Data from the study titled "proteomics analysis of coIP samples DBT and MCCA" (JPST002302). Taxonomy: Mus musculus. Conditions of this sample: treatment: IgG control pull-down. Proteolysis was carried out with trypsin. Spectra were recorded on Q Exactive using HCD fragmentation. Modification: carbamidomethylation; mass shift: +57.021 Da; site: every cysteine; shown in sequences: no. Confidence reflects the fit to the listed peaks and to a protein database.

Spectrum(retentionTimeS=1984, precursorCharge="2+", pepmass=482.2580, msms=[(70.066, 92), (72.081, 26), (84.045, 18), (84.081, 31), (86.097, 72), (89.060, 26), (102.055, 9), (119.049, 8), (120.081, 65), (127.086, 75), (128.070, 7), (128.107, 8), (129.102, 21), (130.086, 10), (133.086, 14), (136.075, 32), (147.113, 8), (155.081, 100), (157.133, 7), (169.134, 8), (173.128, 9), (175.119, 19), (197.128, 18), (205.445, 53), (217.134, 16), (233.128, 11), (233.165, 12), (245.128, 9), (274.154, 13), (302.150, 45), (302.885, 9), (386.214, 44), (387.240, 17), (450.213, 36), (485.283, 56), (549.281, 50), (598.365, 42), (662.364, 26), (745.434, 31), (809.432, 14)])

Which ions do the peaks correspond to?
y1 = 175.119 | y4 = 450.213 | y5 = 549.281 | y6 = 662.364 | y7 = 809.432 | b2 = 155.081 | b3 = 302.150 | y4-CH4SO = 386.214 | y5-CH4SO = 485.283 | y6-CH4SO = 598.365 | y7-CH4SO = 745.434 | a2 = 127.086 | a3 = 274.154 | int(PF-CO) = 217.134 | int(PF) = 245.128 | P immonium = 70.066 | V immonium = 72.081 | L/I immonium = 86.097 | F immonium = 120.081

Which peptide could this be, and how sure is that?
GPFLVAM[+15.9949]GR
Estimated probability: 0.99

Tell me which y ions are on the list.
y1, y4, y5, y6 and y7.

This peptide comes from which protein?
LIM domain-binding protein 3 (Ldb3, Q9JKS4), residues 556 to 564.